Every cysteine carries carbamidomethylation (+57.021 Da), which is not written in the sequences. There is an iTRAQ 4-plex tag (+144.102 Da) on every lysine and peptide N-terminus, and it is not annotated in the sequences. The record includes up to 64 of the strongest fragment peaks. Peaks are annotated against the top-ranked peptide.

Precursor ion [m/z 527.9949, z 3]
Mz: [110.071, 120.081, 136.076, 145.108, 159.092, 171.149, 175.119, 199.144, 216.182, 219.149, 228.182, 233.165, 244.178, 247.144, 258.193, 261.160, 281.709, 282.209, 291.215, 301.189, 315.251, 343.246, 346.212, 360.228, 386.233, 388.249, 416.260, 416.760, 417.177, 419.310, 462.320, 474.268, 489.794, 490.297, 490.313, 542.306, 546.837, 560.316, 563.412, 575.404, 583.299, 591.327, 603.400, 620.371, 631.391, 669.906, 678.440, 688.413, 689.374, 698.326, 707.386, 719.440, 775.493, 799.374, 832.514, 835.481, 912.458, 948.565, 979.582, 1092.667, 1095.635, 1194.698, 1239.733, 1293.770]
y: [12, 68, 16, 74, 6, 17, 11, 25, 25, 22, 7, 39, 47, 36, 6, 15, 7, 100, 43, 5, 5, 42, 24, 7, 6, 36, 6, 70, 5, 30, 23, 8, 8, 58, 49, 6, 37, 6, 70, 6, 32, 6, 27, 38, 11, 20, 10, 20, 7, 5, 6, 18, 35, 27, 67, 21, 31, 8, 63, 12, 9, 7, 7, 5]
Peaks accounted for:
* 291.215 = y1 +K
* 563.412 = y2 +K
* 282.209 = y2^2+
* 678.440 = y3 +D
* 775.493 = y4 +P
* 388.249 = y4^2+
* 832.514 = y5 +G
* 416.760 = y5^2+
* 979.582 = y6 +F
* 490.297 = y6^2+
* 1092.667 = y7 +I
* 546.837 = y7^2+
* 1239.733 = y8 +F
* 620.371 = y8^2+
* 669.906 = y9^2+ +V
* 244.178 = b1 +V
* 343.246 = b2 +V
* 490.313 = b3 +F
* 603.400 = b4 +I
* 216.182 = a1
* 315.251 = a2
* 462.320 = a3
* 575.404 = a4
* 219.149 = VF-CO internal
* 233.165 = FI-CO internal
* 247.144 = VF internal
* 261.160 = FI internal
* 360.228 = VFI internal
* 417.177 = FGPD internal
* 542.306 = GPDK internal
* 120.081 = F immonium
* 145.108 = whole tag
Peptide: VVFIFGPDKK 99%
Modifications: only the fixed ones
Share of listed intensity explained: 74%
From protein: Peroxiredoxin-6 (Prdx6, O08709)
Location: 133-142
Species: Mus musculus
Measured neutral mass: 1580.963 Da
Order taken from the database: none

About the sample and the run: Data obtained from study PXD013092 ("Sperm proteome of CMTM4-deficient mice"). The biological source of the sample is Mus musculus. Conditions of this sample: material: sperm; itraq mix: Cmtm4 knockout and wild type. The sample was digested using trypsin. Instrument: Q Exactive.